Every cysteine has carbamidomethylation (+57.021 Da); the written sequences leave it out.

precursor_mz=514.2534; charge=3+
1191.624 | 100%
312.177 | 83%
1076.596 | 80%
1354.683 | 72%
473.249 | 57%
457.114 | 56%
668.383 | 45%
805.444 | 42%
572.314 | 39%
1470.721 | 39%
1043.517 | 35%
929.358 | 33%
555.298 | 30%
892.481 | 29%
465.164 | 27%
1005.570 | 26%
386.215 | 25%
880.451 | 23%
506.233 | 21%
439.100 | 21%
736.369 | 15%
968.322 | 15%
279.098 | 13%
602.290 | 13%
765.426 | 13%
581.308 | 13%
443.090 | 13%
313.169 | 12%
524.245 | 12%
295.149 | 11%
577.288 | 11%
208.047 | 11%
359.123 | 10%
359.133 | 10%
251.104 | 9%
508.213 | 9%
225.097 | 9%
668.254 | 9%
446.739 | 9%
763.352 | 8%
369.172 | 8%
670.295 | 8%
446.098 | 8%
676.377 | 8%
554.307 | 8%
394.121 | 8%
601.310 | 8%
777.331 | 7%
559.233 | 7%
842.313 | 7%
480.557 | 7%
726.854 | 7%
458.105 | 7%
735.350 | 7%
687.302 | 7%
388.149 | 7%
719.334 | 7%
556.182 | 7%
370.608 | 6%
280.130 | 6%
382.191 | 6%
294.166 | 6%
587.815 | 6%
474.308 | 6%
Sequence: ADYDALSHIKDHR 99%
Elemental formula: C66H101N21O22
Theoretical neutral mass: 1539.7430 Da
Organism: Caulobacter vibrioides
Observed mass: 1539.738 Da
Order not fixed by the main ion series: K10-D11, H12-R13
Peak annotations:
1191.624 | 100% <y10+>
312.177 | 83% <y2+>
1076.596 | 80% <y9+>
1354.683 | 72% <y11+>
473.249 | 57% <?>
457.114 | 56% <?>
668.383 | 45% <y5+>
805.444 | 42% <y6+>
572.314 | 39% <?>
1470.721 | 39% <?>
1043.517 | 35% <?>
929.358 | 33% <?>
555.298 | 30% <y4+>
892.481 | 29% <y7+>
465.164 | 27% <b4+>
1005.570 | 26% <y8+>
386.215 | 25% <?>
880.451 | 23% <?>
506.233 | 21% <?>
439.100 | 21% <?>
736.369 | 15% <?>
968.322 | 15% <?>
279.098 | 13% <int. DY>
602.290 | 13% <?>
765.426 | 13% <?>
581.308 | 13% <?>
443.090 | 13% <?>
313.169 | 12% <?>
524.245 | 12% <?>
295.149 | 11% <y2-NH3+>
577.288 | 11% <?>
208.047 | 11% <?>
359.123 | 10% <?>
359.133 | 10% <?>
251.104 | 9% <int. DY-CO>
508.213 | 9% <?>
225.097 | 9% <int. SH>
668.254 | 9% <?>
446.739 | 9% <y7++>
763.352 | 8% <?>
369.172 | 8% <?>
670.295 | 8% <?>
446.098 | 8% <?>
676.377 | 8% <?>
554.307 | 8% <?>
394.121 | 8% <int. DYD>
601.310 | 8% <?>
777.331 | 7% <?>
559.233 | 7% <?>
842.313 | 7% <?>
480.557 | 7% <?>
726.854 | 7% <y12-NH3++>
458.105 | 7% <?>
735.350 | 7% <y12++>
687.302 | 7% <?>
388.149 | 7% <?>
719.334 | 7% <?>
556.182 | 7% <?>
370.608 | 6% <?>
280.130 | 6% <?>
382.191 | 6% <?>
294.166 | 6% <y2-H2O+>
587.815 | 6% <?>
474.308 | 6% <?>

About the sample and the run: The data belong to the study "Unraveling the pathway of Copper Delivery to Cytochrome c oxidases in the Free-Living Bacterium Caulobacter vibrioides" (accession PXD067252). Source species: Caulobacter vibrioides NA1000. Sample conditions: strain: NA1000; material: whole cells. Digestion: trypsin. Spectra from timsTOF Pro.